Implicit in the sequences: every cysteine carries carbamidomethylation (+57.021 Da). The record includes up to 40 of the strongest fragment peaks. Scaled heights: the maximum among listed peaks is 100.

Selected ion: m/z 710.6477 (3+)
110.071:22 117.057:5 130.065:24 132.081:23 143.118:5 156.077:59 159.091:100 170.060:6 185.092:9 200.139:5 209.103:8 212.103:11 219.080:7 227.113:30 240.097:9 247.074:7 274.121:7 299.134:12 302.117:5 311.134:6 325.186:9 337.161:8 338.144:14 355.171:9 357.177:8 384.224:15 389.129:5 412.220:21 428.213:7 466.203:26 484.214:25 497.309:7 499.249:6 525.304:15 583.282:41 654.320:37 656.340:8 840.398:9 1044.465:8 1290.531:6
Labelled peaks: H immonium 110.071; y(1) 156.077; W immonium 159.091; b(2) 185.092; y(2)-H2O 209.103; internal-PN 212.103; internal-MS 219.080; y(2) 227.113; internal-DM 247.074; b(3) 299.134; internal-PNI 325.186; y(3)-H2O 337.161; y(3)-NH3 338.144; y(3) 355.171; internal-VEQ 357.177; a(4) 384.224; internal-SDAD 389.129; b(4) 412.220; internal-AVEQ 428.213; y(4)-H2O 466.203; y(4) 484.214; a(5) 497.309; b(5) 525.304; y(5) 583.282; y(6) 654.320; b(6) 656.340; y(7) 840.398; b(10) 1044.465; b(12) 1290.531
ID: SPNIIMSDADMDWAVEQAH
Certainty: 99%
Elemental formula: C90H136N24O32S2; Monoisotopic mass: 2128.9194 Da; Mass error: +0.9 ppm; Matched intensity: 84%; Bond coverage: 13 of 18; Protein match: Aldehyde dehydrogenase, mitochondrial (ALDH2, P05091); Observed mass: 2128.921 Da; Stretches of unproven order: S1-P2, S7-D10, M11-D12

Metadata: The sample was prepared from Homo sapiens. Fragment ions were generated by HCD.